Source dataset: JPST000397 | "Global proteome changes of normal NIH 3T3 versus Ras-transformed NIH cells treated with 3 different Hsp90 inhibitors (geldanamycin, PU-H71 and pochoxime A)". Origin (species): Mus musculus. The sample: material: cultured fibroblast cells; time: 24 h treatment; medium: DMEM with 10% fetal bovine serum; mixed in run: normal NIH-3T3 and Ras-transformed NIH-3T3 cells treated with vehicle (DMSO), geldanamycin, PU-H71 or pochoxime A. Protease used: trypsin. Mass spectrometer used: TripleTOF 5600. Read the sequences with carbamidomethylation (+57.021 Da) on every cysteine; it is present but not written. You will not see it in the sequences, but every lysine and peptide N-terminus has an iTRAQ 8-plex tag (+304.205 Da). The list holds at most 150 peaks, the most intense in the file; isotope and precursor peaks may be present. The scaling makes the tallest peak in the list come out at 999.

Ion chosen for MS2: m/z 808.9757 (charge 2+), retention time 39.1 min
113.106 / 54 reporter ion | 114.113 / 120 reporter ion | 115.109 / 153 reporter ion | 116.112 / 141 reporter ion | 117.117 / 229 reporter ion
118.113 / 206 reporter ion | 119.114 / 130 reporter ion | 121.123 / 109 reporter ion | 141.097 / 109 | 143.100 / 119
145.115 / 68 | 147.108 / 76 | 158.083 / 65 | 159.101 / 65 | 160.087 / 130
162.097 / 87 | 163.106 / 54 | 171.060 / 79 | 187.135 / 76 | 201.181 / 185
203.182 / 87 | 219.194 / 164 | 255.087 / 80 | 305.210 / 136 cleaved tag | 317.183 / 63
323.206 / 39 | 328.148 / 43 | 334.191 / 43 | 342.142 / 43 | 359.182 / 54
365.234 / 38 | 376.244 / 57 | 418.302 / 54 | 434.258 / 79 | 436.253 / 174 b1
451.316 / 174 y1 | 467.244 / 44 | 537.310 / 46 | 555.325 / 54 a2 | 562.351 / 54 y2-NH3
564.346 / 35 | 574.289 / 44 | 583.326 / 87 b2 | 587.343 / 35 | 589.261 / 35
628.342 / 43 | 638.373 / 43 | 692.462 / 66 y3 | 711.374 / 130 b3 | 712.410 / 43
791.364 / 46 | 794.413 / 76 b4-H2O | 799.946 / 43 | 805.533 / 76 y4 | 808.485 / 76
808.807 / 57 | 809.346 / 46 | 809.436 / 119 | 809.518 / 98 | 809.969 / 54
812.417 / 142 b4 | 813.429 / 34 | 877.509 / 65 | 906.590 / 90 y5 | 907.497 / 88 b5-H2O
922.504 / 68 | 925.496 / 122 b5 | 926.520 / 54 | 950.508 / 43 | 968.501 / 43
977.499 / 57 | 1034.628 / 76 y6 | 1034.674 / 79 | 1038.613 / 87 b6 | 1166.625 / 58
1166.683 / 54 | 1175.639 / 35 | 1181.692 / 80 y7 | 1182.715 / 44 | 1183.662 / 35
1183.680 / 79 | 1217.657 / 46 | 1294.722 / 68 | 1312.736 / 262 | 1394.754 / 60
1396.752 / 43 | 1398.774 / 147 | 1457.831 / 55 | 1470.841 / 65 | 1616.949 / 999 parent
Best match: MFQTLIQK - 99%
Mods: only the fixed ones | Chemical formula: C60[13C]14H125N17[15N]2O18S | Monoisotopic mass: 1615.9581 Da | Intensity explained: 47% | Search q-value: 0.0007 | Protein's organism: Mus musculus